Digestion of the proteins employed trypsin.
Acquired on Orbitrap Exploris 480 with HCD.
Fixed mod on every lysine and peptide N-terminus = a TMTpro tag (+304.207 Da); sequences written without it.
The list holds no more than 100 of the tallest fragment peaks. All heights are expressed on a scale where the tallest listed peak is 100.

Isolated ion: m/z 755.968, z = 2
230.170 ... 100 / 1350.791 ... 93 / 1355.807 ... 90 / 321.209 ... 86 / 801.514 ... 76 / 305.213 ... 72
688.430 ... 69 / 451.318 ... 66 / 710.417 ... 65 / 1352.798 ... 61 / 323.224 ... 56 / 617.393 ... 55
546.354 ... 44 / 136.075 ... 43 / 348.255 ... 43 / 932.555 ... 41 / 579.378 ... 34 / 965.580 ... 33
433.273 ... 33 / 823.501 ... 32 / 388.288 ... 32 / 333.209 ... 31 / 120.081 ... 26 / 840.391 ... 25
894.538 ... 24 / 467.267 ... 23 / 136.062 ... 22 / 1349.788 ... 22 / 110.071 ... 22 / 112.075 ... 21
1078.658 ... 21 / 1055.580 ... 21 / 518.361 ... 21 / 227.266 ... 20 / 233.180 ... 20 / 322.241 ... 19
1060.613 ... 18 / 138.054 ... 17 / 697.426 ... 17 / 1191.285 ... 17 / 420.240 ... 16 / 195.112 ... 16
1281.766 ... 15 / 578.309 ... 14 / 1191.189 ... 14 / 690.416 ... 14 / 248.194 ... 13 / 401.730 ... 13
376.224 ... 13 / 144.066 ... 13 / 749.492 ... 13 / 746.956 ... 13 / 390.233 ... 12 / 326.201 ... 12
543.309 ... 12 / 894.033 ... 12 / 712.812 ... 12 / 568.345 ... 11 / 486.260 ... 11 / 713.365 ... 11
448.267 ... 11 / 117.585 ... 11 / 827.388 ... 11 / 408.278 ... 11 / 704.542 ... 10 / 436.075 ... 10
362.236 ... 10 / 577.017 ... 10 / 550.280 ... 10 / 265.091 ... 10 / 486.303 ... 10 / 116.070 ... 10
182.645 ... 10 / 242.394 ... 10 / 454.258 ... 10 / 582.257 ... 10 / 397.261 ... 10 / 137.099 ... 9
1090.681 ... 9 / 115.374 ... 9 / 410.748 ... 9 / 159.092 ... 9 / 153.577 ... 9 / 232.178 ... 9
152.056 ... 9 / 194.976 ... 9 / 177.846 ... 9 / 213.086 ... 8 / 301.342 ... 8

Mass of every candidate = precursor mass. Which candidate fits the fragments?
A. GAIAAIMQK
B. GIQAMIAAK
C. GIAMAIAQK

Option A: GAIAAIMQK. How many b and y ions does each candidate match? 15 for A, 3 for B and 7 for C.

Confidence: high, 99%
Peak identities:
m/z 451.32: y1
m/z 579.38: y2
m/z 710.42: y3
m/z 823.50: y4
m/z 894.54: y5
m/z 965.58: y6
m/z 1078.66: y7
m/z 362.24: b1
m/z 433.27: b2
m/z 546.35: b3
m/z 617.39: b4
m/z 688.43: b5
m/z 801.51: b6
m/z 932.56: b7
m/z 1060.61: b8
m/z 518.36: a3
m/z 746.96: parent-H2O++
m/z 305.21: cleaved tag